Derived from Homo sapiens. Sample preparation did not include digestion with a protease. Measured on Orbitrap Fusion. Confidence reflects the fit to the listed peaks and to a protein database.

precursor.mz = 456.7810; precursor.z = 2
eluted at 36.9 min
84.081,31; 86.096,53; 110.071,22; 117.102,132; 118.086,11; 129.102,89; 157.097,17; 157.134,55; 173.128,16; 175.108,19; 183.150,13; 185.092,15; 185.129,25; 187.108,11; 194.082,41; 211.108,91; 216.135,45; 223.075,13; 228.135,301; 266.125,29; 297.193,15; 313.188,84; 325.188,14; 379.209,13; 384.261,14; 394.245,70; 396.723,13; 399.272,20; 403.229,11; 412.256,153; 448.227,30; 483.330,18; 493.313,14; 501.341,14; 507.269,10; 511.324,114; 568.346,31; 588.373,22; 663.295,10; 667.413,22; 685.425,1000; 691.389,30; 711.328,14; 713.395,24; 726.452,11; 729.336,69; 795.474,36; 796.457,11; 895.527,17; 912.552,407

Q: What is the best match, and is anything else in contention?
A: VQPSKVVGV
Estimated confidence: near certain, 99%
Runners-up: n/a

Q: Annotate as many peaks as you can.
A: 84.08 (immonium K-NH3), 118.09 (y1), 157.10 (y2-H2O), 175.11 (y2), 185.09 (int(PS)), 211.11 (b2-NH3), 216.14 (int(SK)), 228.14 (b2), 297.19 (a3), 313.19 (int(PSK)), 325.19 (b3), 384.26 (int(KVVG)), 412.26 (int(PSKV)), 501.34 (y5), 511.32 (int(PSKVV)), 568.35 (int(PSKVVG)), 588.37 (y6), 667.41 (y7-H2O), 685.43 (y7), 795.47 (b8), 796.46 (y8-NH3), 912.55 (precursor)

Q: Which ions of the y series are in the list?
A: y1, y2, y5, y6 and y7.

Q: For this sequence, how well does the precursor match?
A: The deviation from the calculated m/z of 456.7793 is +3.8 ppm.